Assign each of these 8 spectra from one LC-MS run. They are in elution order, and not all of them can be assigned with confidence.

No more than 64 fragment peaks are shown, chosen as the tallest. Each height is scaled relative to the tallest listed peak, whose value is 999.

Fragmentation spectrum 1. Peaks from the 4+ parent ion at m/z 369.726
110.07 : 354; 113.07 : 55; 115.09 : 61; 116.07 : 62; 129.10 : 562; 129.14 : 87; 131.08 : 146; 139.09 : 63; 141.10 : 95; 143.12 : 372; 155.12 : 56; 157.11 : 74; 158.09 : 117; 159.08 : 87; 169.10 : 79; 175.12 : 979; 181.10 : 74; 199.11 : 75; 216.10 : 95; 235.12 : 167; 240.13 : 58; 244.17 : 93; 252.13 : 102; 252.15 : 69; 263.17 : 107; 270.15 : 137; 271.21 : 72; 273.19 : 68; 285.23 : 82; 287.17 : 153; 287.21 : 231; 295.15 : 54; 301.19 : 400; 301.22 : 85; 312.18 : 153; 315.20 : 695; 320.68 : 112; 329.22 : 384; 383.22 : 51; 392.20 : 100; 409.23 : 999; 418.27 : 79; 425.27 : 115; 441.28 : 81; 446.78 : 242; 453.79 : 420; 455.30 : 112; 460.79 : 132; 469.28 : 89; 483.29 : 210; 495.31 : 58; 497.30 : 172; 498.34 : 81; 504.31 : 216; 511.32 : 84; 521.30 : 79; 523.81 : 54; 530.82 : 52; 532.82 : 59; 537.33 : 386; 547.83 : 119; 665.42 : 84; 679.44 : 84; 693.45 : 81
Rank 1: KSAPATGGVK[Trimethyl]KPHR (low)
Neutral mass: 1474.875 Da
Matched peaks:
- y1, 175.12
- y2, 312.18
- y3, 409.23
- y4, 537.33
- y8++, 460.79
- y9++, 511.32
- b3, 287.17
- y1-H2O, 157.11
- y1-NH3, 158.09
- y2-NH3, 295.15
- y3-NH3, 392.20
- b2-NH3, 199.11
- b3-NH3, 270.15
- internal-TGG, 216.10
- internal-APA, 240.13
- imm. H, 110.07

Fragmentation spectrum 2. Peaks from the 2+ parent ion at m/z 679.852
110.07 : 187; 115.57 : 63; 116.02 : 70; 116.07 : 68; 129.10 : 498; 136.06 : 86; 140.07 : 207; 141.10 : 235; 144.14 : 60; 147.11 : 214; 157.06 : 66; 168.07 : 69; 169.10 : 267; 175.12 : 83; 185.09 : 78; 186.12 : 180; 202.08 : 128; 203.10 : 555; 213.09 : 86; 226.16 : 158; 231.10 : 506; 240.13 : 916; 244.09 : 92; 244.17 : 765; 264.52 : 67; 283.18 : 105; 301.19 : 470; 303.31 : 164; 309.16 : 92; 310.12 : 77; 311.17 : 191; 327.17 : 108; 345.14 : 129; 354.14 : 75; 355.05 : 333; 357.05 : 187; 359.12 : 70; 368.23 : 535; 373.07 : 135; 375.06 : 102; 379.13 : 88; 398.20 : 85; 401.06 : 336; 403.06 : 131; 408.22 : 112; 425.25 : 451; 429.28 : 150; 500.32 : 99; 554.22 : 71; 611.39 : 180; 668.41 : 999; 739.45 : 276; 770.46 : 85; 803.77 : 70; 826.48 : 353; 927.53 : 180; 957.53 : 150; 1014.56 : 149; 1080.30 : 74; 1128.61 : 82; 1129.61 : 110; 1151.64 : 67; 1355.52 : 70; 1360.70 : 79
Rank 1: TENSTSAPAAK[Carbamidomethyl]PK (moderate)
Neutral mass: 1357.689 Da
Matched peaks:
- y1, 147.11
- y2, 244.17
- y3, 429.28
- y4, 500.32
- y6, 668.41
- y7, 739.45
- y8, 826.48
- y9, 927.53
- y10, 1014.56
- y11, 1128.61
- b2, 231.10
- b3, 345.14
- y1-H2O, 129.10
- y2-H2O, 226.16
- b2-H2O, 213.09
- a2, 203.10
- internal-APA, 240.13
- internal-APAA, 311.17
- internal-SAPA, 327.17
- internal-PAAK[Carbamidomethyl], 425.25
- y11 iso1, 1129.61

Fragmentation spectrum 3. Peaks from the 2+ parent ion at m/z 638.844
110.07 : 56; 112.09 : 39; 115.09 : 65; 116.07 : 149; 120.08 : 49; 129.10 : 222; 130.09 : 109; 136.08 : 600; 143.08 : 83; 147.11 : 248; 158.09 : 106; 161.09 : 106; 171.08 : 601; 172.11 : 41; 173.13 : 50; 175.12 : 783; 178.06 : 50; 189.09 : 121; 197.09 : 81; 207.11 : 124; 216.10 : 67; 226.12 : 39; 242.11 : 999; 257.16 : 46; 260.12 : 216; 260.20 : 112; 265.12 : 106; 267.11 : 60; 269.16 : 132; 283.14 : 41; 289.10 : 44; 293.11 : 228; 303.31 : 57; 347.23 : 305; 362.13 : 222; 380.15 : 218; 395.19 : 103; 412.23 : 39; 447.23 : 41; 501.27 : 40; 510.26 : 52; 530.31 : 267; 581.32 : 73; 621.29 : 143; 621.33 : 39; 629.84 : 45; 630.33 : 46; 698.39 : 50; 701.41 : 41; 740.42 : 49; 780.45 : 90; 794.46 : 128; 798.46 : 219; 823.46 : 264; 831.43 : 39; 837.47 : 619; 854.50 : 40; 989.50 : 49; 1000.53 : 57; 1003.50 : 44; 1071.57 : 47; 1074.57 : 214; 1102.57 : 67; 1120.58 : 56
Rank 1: STAYPGR[Methyl]GAQVR (high)
Elemental formula: C54H89N19O17 | Neutral mass: 1275.673 Da
Matched peaks:
- y1, 175.12
- y5, 530.31
- y8, 854.50
- b2, 189.09
- b3, 260.12
- b10, 1003.50
- b11, 1102.57
- y1-NH3, 158.09
- y2-NH3, 257.16
- y7-NH3, 740.42
- y8-NH3, 837.47
- y9-NH3, 1000.53
- y10-NH3, 1071.57
- b2-H2O, 171.08
- b3-H2O, 242.11
- a2, 161.09
- a11, 1074.57
- parent-H2O++, 629.84
- parent-NH3++, 630.33
- internal-PGR[Methyl]GAQ, 581.32
- imm. R-NH3, 112.09
- imm. Y, 136.08

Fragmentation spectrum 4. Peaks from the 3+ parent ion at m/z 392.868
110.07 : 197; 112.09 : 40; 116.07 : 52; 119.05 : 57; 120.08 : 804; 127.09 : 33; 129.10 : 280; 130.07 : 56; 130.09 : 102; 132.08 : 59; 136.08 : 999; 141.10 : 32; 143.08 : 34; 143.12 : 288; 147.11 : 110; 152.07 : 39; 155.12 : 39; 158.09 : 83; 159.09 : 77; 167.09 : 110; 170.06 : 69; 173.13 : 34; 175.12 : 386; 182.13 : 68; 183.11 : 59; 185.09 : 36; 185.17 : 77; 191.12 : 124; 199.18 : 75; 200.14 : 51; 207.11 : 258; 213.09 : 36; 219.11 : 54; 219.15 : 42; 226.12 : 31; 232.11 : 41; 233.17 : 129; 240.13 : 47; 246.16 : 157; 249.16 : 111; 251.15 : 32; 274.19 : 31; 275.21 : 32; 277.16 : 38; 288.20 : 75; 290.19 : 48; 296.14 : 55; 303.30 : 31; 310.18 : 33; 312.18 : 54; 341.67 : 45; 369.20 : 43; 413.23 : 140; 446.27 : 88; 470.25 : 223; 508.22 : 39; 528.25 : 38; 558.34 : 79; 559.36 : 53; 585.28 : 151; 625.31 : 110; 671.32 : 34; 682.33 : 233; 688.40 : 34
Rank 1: LFAYPDTH[Carbamidomethyl]R (low); LFAYPD[Carbamidomethyl]THR (very low)
Localization is not certain.
Neutral mass: 1175.582 Da
Matched peaks (first sequence):
- y1, 175.12
- y2, 369.20
- y3, 470.25
- y4, 585.28
- y5, 682.33
- y5++, 341.67
- y1-NH3, 158.09
- a2, 233.17
- internal-PD-CO, 185.09
- internal-FA-CO, 191.12
- internal-PD, 213.09
- internal-FA, 219.11
- internal-TH[Carbamidomethyl], 296.14
- internal-PDTH[Carbamidomethyl], 508.22
- imm. H, 110.07
- imm. R-NH3, 112.09
- imm. F, 120.08
- imm. Y, 136.08

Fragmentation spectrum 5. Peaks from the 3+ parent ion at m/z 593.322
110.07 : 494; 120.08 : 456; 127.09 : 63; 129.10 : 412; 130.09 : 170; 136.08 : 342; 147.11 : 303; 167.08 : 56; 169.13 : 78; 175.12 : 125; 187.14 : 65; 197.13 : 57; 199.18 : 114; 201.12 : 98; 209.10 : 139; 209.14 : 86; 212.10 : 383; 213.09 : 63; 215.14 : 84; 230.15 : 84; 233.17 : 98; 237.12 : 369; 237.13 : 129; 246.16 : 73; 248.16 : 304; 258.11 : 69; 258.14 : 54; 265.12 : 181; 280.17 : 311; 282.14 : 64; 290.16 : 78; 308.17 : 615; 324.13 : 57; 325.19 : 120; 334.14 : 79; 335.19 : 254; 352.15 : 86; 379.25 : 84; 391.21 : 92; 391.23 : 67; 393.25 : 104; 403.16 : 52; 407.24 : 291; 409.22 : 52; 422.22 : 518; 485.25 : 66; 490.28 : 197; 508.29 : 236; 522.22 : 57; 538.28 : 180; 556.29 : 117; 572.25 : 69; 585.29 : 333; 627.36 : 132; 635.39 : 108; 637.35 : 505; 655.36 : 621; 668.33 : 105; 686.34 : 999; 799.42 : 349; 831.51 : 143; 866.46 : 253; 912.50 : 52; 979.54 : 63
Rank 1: VAHVTFPNLITYSSTK (very high)
Elemental formula: C82H128N20O24 | Neutral mass: 1776.944 Da | Peptide ends: one end was not made by the enzyme
Matched peaks:
- y1, 147.11
- y2, 248.16
- y3, 335.19
- y4, 422.22
- y5, 585.29
- y6, 686.34
- y7, 799.42
- y8, 912.50
- b3, 308.17
- b4, 407.24
- b5, 508.29
- b6, 655.36
- b8, 866.46
- b9, 979.54
- y1-H2O, 129.10
- y1-NH3, 130.09
- y2-H2O, 230.15
- y6-H2O, 668.33
- y7-H2O++, 391.21
- b3-H2O, 290.16
- b6-H2O, 637.35
- a4, 379.25
- a6, 627.36
- internal-IT-CO, 187.14
- internal-IT-H2O, 197.13
- internal-VT, 201.12
- internal-AH, 209.10
- internal-HV-CO, 209.14
- internal-PN, 212.10
- internal-IT, 215.14
- internal-TY-CO, 237.12
- internal-HV, 237.13
- internal-TY, 265.12
- internal-PNL, 325.19
- internal-TYS-H2O, 334.14
- internal-TYS, 352.15
- internal-AHVT, 409.22
- internal-HVTF, 485.25
- imm. H, 110.07
- imm. F, 120.08
- imm. Y, 136.08

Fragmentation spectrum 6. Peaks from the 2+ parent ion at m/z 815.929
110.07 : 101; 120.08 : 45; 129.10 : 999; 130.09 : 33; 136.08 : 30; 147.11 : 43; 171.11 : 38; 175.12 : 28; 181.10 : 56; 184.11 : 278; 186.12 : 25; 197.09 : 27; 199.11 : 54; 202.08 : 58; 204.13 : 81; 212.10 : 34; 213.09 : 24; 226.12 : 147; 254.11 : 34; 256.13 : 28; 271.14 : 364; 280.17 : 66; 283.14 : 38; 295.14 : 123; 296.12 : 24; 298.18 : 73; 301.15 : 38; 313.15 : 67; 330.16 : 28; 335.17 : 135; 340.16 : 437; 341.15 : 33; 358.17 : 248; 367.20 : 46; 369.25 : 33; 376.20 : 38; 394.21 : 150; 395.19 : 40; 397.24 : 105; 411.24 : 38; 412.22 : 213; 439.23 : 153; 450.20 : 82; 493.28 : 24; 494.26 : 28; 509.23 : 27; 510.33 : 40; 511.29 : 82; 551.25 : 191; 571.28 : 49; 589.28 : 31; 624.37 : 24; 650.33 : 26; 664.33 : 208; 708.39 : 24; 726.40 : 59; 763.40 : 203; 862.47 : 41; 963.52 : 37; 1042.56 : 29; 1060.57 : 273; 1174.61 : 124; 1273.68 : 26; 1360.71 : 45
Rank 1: [Carbamidomethyl]-VNSVNPTVVLTDMGK (moderate)
Neutral mass: 1629.843 Da
Matched peaks:
- y1, 147.11
- y2, 204.13
- y3, 335.17
- y4, 450.20
- y5, 551.25
- y6, 664.33
- y7, 763.40
- y8, 862.47
- y9, 963.52
- y10, 1060.57
- y11, 1174.61
- y12, 1273.68
- y13, 1360.71
- b2, 271.14
- b3, 358.17
- b5, 571.28
- y1-NH3, 130.09
- y2-H2O, 186.12
- y10-H2O, 1042.56
- b2-NH3, 254.11
- b3-H2O, 340.16
- b3-NH3, 341.15
- b4-H2O, 439.23
- b6-H2O, 650.33
- a1, 129.10
- internal-PT-CO, 171.11
- internal-PT-H2O, 181.10
- internal-NP-CO, 184.11
- internal-PT, 199.11
- internal-NS, 202.08
- internal-NP, 212.10
- internal-PTV-H2O, 280.17
- internal-NSV-H2O, 283.14
- internal-NPT-H2O, 295.14
- internal-PTV, 298.18
- internal-NSV, 301.15
- internal-NPT, 313.15
- internal-LTD, 330.16
- internal-PTVV, 397.24
- internal-VNPT, 412.22
- internal-PTVVL, 510.33

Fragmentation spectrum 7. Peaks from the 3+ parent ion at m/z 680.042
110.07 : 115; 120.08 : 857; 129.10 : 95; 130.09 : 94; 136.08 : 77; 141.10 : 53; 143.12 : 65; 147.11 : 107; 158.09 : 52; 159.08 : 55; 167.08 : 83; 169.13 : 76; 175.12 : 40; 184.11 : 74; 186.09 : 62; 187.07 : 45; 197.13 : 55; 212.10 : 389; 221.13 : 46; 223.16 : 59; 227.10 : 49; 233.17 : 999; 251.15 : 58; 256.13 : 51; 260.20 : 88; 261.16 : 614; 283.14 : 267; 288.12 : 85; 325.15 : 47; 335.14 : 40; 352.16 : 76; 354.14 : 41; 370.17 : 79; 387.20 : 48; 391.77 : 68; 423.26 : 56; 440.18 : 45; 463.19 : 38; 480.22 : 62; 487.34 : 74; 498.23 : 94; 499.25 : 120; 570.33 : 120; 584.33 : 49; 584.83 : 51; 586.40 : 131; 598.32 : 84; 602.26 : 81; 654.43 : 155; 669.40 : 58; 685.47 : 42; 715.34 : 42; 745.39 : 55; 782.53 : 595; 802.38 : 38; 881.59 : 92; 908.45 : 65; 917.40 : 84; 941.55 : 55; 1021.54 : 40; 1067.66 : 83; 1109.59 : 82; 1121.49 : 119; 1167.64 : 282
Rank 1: FLIPNASQPESK[Carbamidomethyl]VFYLK (moderate)
Neutral mass: 2037.104 Da
Matched peaks:
- y1, 147.11
- y2, 260.20
- y3, 423.26
- y4, 570.33
- y5, 669.40
- y7, 941.55
- y9, 1167.64
- y9++, 584.33
- b2, 261.16
- y1-H2O, 129.10
- y1-NH3, 130.09
- a2, 233.17
- internal-NA-CO, 158.09
- internal-AS, 159.08
- internal-PN-CO, 184.11
- internal-NA, 186.09
- internal-PN, 212.10
- internal-PE, 227.10
- internal-PNA, 283.14
- internal-PNAS, 370.17
- internal-PNASQ, 498.23
- internal-PESK[Carbamidomethyl], 499.25
- internal-PESK[Carbamidomethyl]V, 598.32
- internal-PESK[Carbamidomethyl]VF, 745.39
- imm. F, 120.08
- imm. Y, 136.08
- y9++ iso1, 584.83

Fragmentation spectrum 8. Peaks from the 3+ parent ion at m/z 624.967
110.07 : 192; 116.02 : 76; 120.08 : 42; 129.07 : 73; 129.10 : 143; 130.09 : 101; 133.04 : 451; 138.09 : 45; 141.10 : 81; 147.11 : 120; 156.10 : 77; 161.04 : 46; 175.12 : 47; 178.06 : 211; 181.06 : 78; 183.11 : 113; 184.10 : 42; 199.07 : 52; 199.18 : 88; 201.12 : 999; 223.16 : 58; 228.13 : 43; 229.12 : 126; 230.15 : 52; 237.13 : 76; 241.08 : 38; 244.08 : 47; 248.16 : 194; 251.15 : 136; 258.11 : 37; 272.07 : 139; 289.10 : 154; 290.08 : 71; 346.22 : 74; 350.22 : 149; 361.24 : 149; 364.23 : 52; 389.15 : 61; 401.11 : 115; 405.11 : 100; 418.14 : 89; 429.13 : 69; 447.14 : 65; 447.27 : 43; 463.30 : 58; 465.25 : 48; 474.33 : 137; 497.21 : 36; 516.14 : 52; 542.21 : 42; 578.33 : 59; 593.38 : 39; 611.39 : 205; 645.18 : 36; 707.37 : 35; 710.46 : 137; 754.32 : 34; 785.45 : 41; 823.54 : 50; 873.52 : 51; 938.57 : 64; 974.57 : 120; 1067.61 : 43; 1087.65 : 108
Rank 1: DLC[Carbamidomethyl]QEC[Carbamidomethyl]EDIVHLLTK (very high)
Elemental formula: C78H129N21O28S2 | Neutral mass: 1871.879 Da | Peptide ends: one end was not made by the enzyme
Matched peaks:
- y1, 147.11
- y2, 248.16
- y3, 361.24
- y4, 474.33
- y5, 611.39
- y6, 710.46
- y7, 823.54
- y8, 938.57
- y9, 1067.61
- b2, 229.12
- b3, 389.15
- y1-H2O, 129.10
- y1-NH3, 130.09
- y2-H2O, 230.15
- y5-H2O, 593.38
- a2, 201.12
- internal-HL-CO, 223.16
- internal-VH, 237.13
- internal-HL, 251.15
- internal-QE, 258.11
- internal-EC[Carbamidomethyl]-H2O, 272.07
- internal-C[Carbamidomethyl]Q, 289.10
- internal-EC[Carbamidomethyl], 290.08
- internal-IVH, 350.22
- internal-HLL, 364.23
- internal-C[Carbamidomethyl]ED, 405.11
- internal-C[Carbamidomethyl]QE, 418.14
- internal-IVHL, 463.30
- internal-DIVH, 465.25
- imm. H, 110.07
- imm. C(cam), 133.04

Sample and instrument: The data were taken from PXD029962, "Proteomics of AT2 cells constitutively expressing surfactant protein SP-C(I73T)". The sample derives from Mus musculus. Proteomic comparison of isolated lung alveolar type 2 cells from postnatal day 21 mice. Mice carry the surfactant protein C I73T knock-in mutation, with or without AT2-specific Emc3 deletion, and are compared with controls. The aim is to see how Emc3 loss changes the proteome altered by the mutation. Experimental condition: strain: C57BL/6J; material: isolated lung alveolar type 2 cells; genotype: wild type (WT/CreERT). Protease for the digest: trypsin. The mass spectrometer used was Q Exactive HF, with HCD as the fragmentation method.